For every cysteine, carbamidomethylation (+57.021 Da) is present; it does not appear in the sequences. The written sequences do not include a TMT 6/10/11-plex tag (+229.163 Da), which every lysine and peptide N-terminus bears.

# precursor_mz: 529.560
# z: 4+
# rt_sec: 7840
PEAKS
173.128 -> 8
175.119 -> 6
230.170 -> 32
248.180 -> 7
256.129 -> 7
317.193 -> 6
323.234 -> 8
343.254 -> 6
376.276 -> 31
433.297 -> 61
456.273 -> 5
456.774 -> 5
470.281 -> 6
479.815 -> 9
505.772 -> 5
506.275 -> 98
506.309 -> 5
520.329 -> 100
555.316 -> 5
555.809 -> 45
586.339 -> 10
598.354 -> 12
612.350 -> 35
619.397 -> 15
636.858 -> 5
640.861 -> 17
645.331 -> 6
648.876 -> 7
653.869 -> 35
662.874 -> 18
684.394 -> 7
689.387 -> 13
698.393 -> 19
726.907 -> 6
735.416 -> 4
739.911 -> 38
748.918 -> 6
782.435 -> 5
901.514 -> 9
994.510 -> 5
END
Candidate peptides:
1. LQDRGPDVLTATVSGK [0.99]
Modified residues: only the fixed ones
Molecular formula: C86[13C]8H161N23[15N]2O29
Calculated mass: 2114.2101 Da
Backbone bonds with an ion: 11 of 15
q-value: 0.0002
Source protein: Inter-alpha-trypsin inhibitor heavy chain H4 (ITIH4, Q14624)
Protein positions: 497-512
Order taken from the database: Q2-D3, R4-D7
Fragment assignments: {"y1 +K": 376.276, "y2 +G": 433.297, "y3 +S": 520.329, "y4 +V": 619.397, "b1 +L": 343.254, "b3 +QD": 586.339, "b7++": 506.275, "b8++ +V": 555.809, "b9++ +L": 612.350, "b10++ +T": 662.874, "b11++ +A": 698.393, "b12++ +T": 748.918, "b5-NH3": 782.435, "b7-NH3": 994.510, "b10-H2O++": 653.869, "b11-H2O++": 689.387, "b12-H2O++": 739.911, "intact tag": 230.170}

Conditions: Organism(s): Homo sapiens. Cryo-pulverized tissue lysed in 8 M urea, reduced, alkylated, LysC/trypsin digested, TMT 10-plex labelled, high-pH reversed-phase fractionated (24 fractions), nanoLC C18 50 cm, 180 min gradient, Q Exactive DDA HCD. Sample details: material: lung tissue; clinical group: never-smoker lung adenocarcinoma without EGFR or ALK alteration; extract: tryptic peptides, high-pH reversed-phase fraction, global proteome; fraction: 3. Proteins were cut into peptides with trypsin. Acquisition: HCD on Q Exactive.